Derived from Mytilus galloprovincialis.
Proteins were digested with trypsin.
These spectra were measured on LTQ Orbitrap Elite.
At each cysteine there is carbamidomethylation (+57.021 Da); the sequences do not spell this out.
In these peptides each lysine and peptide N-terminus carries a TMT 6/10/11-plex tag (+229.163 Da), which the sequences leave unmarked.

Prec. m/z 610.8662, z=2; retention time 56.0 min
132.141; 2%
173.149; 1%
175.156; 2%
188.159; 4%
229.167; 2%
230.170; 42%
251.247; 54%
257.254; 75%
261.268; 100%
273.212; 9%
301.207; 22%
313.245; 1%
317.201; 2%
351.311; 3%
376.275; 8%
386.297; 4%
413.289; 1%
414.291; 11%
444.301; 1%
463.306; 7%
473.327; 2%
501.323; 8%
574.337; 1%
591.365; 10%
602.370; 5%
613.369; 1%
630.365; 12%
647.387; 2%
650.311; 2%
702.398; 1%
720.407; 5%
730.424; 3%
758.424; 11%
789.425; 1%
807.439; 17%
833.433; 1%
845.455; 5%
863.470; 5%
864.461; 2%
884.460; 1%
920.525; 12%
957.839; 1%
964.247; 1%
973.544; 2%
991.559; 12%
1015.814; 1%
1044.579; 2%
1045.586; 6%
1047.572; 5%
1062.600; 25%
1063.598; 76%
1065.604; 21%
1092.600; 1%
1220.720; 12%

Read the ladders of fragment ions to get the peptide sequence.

With m/z 610.8662 and charge 2+, the precursor has a neutral mass of 1219.718 Da.

The y series goes from the C-terminus, and its starting value is water plus a proton (19.018):
y1 376.275: +357.257 = K(+229.16)
y2 463.306: +87.031 = S
y3 591.365: +128.059 = Q
y4 720.407: +129.042 = E
y5 807.439: +87.032 = S
y6 920.525: +113.086 = L/I
Last y ion to MH+: 300.20 = A with the terminal +229.16

The b series is read from the N-terminus and starts from a proton (1.007):
b1 301.207: +300.200 = A with the terminal +229.16
b2 414.291: +113.084 = L/I
b3 501.323: +87.032 = S
b4 630.365: +129.042 = E
b5 758.424: +128.059 = Q
b6 845.455: +87.031 = S
How far from the last b ion to MH+ minus water? 357.26 = K(+229.16)

The matched sequence, ALSEQSK, has a theoretical mass of 1219.718 Da. Note that the steps do not separate L from I.

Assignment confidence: 0.99
Annotation:
230.17: intact tag
301.21: b1
807.44: y5
1220.72: parent
630.37: b4
920.53: y6
758.42: b5
414.29: b2
591.37: y3
273.21: a1
376.28: y1
501.32: b3
463.31: y2
602.37: a4
720.41: y4
845.46: b6
386.30: a2
730.42: a5
473.33: a3
702.40: y4-H2O
789.43: y5-H2O
574.34: y3-NH3